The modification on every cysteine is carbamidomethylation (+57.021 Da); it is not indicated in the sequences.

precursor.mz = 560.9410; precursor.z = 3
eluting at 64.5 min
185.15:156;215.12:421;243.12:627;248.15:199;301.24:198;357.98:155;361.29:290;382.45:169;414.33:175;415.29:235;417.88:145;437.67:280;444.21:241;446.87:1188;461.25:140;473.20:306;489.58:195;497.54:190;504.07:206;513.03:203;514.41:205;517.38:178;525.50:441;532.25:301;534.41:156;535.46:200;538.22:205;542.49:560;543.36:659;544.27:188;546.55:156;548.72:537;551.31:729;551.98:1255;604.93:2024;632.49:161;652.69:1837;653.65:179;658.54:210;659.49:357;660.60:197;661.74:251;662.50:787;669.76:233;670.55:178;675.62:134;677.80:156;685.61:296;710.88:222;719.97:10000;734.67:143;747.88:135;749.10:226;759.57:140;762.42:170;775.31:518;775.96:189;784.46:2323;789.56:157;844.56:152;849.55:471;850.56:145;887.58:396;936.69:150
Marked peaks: 887.58 (y7); 444.21 (y7^2); 513.03 (y8^2); 604.93 (y10^2); 662.50 (y11^2); 719.97 (y12^2); 784.46 (y13^2); 243.12 (b2); 473.20 (b4); 749.10 (b13^2); 215.12 (a2)
Candidate: IEDDPSHPEYIVTR[Label:13C(6)15N(4)]
Assignment confidence: confident, 99%
Elemental formula: C67[13C]6H111N15[15N]4O26; Precursor mass error: -1.1 ppm; Intensity explained: 52%; Cleavages seen: 7 of 13; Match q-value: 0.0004; Organism: Staphylococcus aureus; Observed mass: 1679.801 Da; Stretches of unproven order: P5-S6, P8-T13

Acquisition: The sample comes from Staphylococcus aureus subsp. aureus str. Newman. Digestion of the proteins employed trypsin. The technique used to fragment the peptides was CID. The fragment scans are low resolution (about ±0.5 m/z).